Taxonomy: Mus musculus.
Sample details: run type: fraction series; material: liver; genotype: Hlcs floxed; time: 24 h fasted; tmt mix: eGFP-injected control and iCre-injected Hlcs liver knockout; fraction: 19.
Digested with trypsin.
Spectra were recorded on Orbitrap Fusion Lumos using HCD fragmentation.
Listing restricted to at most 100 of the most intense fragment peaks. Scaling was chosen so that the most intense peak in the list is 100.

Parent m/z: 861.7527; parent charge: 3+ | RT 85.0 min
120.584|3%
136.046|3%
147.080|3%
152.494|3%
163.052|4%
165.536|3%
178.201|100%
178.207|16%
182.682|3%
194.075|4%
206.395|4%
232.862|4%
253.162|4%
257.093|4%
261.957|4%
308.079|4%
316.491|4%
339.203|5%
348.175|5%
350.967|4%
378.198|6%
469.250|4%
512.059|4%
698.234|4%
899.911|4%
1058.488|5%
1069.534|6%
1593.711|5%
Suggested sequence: unassigned